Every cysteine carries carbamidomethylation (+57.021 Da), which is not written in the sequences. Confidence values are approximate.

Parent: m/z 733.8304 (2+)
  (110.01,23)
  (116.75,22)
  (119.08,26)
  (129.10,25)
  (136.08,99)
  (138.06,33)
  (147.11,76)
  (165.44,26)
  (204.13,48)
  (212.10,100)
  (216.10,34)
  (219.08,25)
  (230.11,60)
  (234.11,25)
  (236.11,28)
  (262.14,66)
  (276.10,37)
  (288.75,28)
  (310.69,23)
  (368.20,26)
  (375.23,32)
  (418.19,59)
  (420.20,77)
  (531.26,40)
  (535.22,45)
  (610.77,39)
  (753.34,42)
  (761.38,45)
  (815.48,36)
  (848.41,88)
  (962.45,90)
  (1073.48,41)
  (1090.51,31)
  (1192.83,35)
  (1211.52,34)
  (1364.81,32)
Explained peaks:
* 129.10 = y1-H2O
* 147.11 = y1
* 212.10 = b3-H2O
* 216.10 = int(GSA)
* 219.08 = int(AM(ox))
* 230.11 = b3
* 262.14 = y2
* 276.10 = int(M(ox)Q)
* 375.23 = y3
* 610.77 = y12-NH3 2+
* 761.38 = y8
* 848.41 = y9
* 962.45 = y10
* 1073.48 = y11-NH3
* 1090.51 = y11
Suggested sequence: ASAM(ox)QNSGGSANLDK
Confidence in the match: 0.99
Theoretical neutral mass: 1465.6467 Da | Precursor mass error: -0.3 ppm | Share of listed intensity explained: 49% | Cleavages seen: 8 of 14 | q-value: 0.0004 | Taxon: Salmo salar

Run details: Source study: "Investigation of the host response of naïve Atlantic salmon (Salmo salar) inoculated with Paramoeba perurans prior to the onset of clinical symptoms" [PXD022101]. The sample was sourced from Salmo salar. Experimental condition: material: blood serum. Protease used: trypsin. Instrument and fragmentation method: Q Exactive, HCD.